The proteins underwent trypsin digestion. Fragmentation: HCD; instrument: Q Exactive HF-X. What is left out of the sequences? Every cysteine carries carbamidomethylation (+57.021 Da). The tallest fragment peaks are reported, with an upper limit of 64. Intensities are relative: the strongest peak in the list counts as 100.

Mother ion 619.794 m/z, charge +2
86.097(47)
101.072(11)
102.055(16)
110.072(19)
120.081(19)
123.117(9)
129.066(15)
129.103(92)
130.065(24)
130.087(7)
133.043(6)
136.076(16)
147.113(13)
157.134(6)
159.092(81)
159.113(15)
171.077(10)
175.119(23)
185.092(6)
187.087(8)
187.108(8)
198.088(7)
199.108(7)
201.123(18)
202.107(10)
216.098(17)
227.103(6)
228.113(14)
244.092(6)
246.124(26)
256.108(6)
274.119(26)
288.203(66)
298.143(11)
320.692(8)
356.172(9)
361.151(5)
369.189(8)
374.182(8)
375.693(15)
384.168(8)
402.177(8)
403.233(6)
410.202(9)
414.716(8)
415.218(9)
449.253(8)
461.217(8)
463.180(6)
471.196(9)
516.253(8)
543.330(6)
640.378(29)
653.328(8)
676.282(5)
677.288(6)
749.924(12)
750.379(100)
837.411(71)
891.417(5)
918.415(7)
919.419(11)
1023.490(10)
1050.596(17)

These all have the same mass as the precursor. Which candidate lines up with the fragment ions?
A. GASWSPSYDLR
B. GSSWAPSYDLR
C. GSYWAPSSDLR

(A)

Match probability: 0.99
Peak identities: 86.097 is L/I immonium | 101.072 is a(2) | 129.066 is b(2) | 136.076 is Y immonium | 159.092 is W immonium | 175.119 is y(1) | 185.092 is int(SP) | 198.088 is b(3)-18 | 216.098 is b(3) | 246.124 is int(SW-28) | 256.108 is int(SW-18) | 274.119 is int(SW) | 288.203 is y(2) | 361.151 is int(SWS) | 374.182 is a(4) | 375.693 is y(6)^2+ | 384.168 is b(4)-18 | 402.177 is b(4) | 403.233 is y(3) | 410.202 is y(7)-18^2+ | 463.180 is int(PSYD) | 471.196 is b(5)-18 | 653.328 is y(5) | 750.379 is y(6) | 837.411 is y(7) | 1023.490 is y(8)